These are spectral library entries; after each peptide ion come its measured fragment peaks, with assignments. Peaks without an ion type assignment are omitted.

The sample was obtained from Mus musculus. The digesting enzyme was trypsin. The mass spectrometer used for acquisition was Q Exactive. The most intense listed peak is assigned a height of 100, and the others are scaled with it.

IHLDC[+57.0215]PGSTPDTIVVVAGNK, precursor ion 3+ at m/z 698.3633
110.071 (15) = imm(H)
129.102 (23) = y1-H2O
147.112 (10) = y1
171.149 (8) = internal-VV-CO
185.092 (10) = internal-PD-CO
199.144 (10) = internal-VV
213.087 (29) = internal-PD
223.155 (8) = a2
251.150 (46) = b2
261.155 (11) = y2
296.124 (24) = internal-TPD-H2O
314.134 (40) = internal-TPD
318.177 (28) = y3
364.234 (22) = b3
366.177 (6) = internal-HLD
389.150 (7) = internal-LDC[+57.0215]
389.213 (48) = y4
427.218 (15) = internal-PDTI
479.260 (20) = b4
488.282 (51) = y5
526.207 (14) = internal-HLDC[+57.0215]
526.286 (16) = internal-PDTIV
547.812 (8) = y11-H2O²⁺
587.350 (67) = y6
607.346 (7) = y12²⁺
611.294 (14) = a5
625.355 (17) = internal-PDTIVV
639.290 (88) = b5
686.418 (100) = y7
765.367 (12) = a7
793.365 (43) = b7
799.503 (24) = y8
862.386 (46) = b8-H2O
880.397 (14) = b8
900.551 (32) = y9
953.453 (9) = a9
963.432 (37) = b9-H2O
981.440 (34) = b9
1015.577 (26) = y10
1094.626 (7) = y11-H2O
1112.630 (80) = y11
1276.560 (7) = b12-H2O
1277.554 (8) = b12-H2O isotope
1294.569 (12) = b12
How sure: firm